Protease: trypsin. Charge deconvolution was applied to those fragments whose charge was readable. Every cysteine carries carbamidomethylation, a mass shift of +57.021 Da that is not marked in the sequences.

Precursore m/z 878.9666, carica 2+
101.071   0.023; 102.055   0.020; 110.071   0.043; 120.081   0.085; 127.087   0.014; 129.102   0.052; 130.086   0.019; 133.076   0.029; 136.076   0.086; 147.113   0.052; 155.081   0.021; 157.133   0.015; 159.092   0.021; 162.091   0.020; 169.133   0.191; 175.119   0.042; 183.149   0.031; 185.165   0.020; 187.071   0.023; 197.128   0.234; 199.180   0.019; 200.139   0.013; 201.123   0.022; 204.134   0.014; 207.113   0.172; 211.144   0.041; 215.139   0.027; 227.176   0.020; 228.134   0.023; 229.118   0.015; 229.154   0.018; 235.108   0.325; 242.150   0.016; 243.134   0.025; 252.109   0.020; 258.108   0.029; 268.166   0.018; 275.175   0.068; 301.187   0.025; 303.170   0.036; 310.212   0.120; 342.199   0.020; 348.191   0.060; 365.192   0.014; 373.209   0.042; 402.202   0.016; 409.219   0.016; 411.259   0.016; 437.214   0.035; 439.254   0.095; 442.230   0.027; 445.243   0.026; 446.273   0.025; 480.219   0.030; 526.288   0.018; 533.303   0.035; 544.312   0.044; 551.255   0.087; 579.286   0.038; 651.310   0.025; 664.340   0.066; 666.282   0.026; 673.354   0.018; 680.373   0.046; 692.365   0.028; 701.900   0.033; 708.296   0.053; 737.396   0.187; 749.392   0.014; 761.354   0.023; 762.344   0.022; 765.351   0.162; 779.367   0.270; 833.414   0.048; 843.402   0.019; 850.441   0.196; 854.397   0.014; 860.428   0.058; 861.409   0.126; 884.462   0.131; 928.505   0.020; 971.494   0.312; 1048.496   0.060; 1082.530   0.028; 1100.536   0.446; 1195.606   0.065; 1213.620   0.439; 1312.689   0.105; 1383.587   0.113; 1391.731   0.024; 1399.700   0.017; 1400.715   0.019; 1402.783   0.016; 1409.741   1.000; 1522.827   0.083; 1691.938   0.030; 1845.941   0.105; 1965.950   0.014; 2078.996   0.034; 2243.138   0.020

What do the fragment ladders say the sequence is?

Precursor at m/z 878.9666 and 2+, hence neutral mass 1755.919 Da.

y ladder, starting at 19.018 for water plus a proton, read from the C-terminus:
y1 175.119: +156.101 = R
y ion 446.273: +271.154 = an unread stretch
y ion 533.303: +87.030 = S
y ion 680.373: +147.070 = F
y ion 737.396: +57.023 = G
y ion 884.462: +147.066 = F
y ion 971.494: +87.032 = S
y ion 1100.536: +129.042 = E
y ion 1213.620: +113.084 = L/I
y ion 1312.689: +99.069 = V
y ion 1409.741: +97.052 = P
y ion 1522.827: +113.086 = L/I
Difference between MH+ and the last y ion: 234.10 = a gap consistent with A + Y, or F + S, or H + P

We read the b series from the N-terminus, starting from a proton (1.007):
b2 235.108: +234.101 = a gap consistent with A + Y, or F + S, or H + P
b3 348.191: +113.083 = L/I
b4 445.243: +97.052 = P
b5 544.312: +99.069 = V

Partial sequence: [234.101]LPVLESFGFS[271.154]R. L = Leu or Ile.

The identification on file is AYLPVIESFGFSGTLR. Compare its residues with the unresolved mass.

Gap 234.101 -> AY (234.100)
Gap 271.154 -> GTL (271.153)
Whole peptide: calculated 1755.920 Da, measured 1755.919.

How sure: very strong, 99%
Annotation: imm(E) (102.055), imm(F) (120.081), imm(Y) (136.076), int PV-CO (169.133), y1 (175.119), int LP-CO (183.149), int PV (197.128), a2 (207.113), int LP (211.144), int TL (215.139), b2 (235.108), int IE (243.134), int LPV (310.212), b3 (348.191), int PVIE (439.254), b4 (445.243), y4 (446.273), int PVIES (526.288), y5 (533.303), b5 (544.312), int PVIESF (673.354), y6 (680.373), y7 (737.396), y8 (884.462), y9 (971.494), y10-H2O (1082.530), y10 (1100.536), y11-H2O (1195.606), y11 (1213.620), y12 (1312.689), y13-H2O (1391.731), y13 (1409.741), y14 (1522.827)